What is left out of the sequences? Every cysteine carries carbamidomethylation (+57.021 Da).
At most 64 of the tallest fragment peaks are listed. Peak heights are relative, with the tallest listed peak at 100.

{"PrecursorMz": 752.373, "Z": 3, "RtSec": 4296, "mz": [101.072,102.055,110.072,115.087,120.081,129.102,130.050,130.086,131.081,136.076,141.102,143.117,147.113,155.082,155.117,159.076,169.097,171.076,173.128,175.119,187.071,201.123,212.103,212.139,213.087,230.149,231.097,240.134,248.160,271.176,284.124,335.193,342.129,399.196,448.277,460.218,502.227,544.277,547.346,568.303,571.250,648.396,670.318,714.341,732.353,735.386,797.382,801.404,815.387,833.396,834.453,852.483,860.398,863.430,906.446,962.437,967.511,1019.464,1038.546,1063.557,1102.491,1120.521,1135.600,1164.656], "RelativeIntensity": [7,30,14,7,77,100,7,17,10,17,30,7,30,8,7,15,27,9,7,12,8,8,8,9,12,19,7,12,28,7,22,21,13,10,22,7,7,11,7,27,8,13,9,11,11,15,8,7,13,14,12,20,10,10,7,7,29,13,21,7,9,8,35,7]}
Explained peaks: 147.11 y1+; 248.16 y2+; 335.19 y3+; 448.28 y4+; 547.35 y5+; 648.40 y6+; 852.48 y8+; 967.51 y9+; 1038.55 y10+; 1135.60 y11+; 568.30 y11++; 271.18 b3+; 544.28 b6+; 732.35 b8+; 833.40 b9+; 962.44 b10+; 1019.46 b11+; 1120.52 b12+; 129.10 y1-H2O+; 130.09 y1-NH3+; 230.15 y2-H2O+; 714.34 b8-H2O+; 815.39 b9-H2O+; 131.08 int. AS-CO; 141.10 int. PA-CO; 159.08 int. AS; 169.10 int. PA; 173.13 int. TV-CO; 187.07 int. AD; 201.12 int. TV; 213.09 int. TE-H2O; 231.10 int. TE; 284.12 int. PAD; 102.06 Imm-E; 120.08 Imm-F
Candidates, best first:
* KAASADSTTEGTPADGFTVLSTK: secure
Elemental formula: C95H155N25O38 | Theoretical neutral mass: 2254.0965 Da | Protein: Core histone macro-H2A.1 (MACROH2A1, O75367) | Location: 167-189 | Organism: Homo sapiens | Observed mass: 2254.097 Da | Order taken from the database: K1-A3, S4-D6, S7-T8, G16-F17

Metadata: The specimen is from Homo sapiens. The experiment used HCD for fragmentation.